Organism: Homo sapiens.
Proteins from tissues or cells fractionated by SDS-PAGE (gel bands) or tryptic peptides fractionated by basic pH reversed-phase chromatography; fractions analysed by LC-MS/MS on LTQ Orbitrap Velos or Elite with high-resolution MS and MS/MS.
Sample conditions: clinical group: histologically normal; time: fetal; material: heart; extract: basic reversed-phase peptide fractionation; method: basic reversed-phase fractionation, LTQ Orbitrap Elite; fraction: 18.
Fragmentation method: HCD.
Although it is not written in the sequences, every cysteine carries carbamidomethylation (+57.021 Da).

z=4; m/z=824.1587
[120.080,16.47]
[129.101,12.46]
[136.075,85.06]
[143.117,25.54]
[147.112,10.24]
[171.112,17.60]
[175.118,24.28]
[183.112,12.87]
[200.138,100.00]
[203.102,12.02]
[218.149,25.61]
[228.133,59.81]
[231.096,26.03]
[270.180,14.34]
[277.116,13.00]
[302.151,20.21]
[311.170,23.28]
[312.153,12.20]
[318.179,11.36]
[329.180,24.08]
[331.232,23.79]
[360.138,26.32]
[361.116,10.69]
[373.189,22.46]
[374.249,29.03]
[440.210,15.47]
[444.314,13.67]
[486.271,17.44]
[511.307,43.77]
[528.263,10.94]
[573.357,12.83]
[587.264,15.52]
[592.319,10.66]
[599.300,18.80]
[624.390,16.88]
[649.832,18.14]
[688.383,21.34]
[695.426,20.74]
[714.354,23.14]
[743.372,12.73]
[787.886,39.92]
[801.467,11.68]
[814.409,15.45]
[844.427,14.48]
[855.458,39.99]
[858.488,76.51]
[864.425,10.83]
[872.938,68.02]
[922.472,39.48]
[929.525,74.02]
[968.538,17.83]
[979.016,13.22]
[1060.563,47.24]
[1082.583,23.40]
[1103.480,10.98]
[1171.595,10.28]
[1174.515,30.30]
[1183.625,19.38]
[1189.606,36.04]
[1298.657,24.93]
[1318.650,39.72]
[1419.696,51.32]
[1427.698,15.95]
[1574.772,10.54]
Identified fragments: {"y1": 175.118, "y3": 374.249, "y4": 511.307, "y5": 624.390, "y6": 695.426, "y7": 855.458, "y8": 968.538, "y9": 1082.583, "y10": 1183.625, "y10^2": 592.319, "y11": 1298.657, "y11^2": 649.832, "y12": 1427.698, "y12^2": 714.354, "y13": 1574.772, "y13^2": 787.886, "y14^2": 844.427, "y15^2": 872.938, "y16^2": 922.472, "y17^2": 979.016, "b2": 171.112, "b3": 302.151, "b4": 373.189, "b5": 486.271, "b7": 743.372, "b8": 814.409, "b10": 1103.480, "b11": 1174.515, "y15-NH3^2": 864.425, "a2": 143.117, "int. AK": 200.138, "int. NL": 228.133, "int. LVG": 270.180, "int. FE": 277.116, "int. TNL-H2O": 311.170, "int. GLF": 318.179, "int. TNL": 329.180, "int. EAC": 361.116, "imm(F)": 120.080, "imm(Y)": 136.075}
Top candidate: AVMALQEACEAYLVGLFEDTNLCAIHAKR
Conf.: 99%
Modified residues: only the fixed ones; Elemental formula: C143H229N39O44S3; Precursor error: +0.4 ppm; Matched intensity: 63%; Protein match: Histone H3.1 (H3C1, P68431); Location: 89-117; Protein's organism: Homo sapiens; Order not fixed by the main ion series: A1-V2, Q6-E7, C9-E10, A27-K28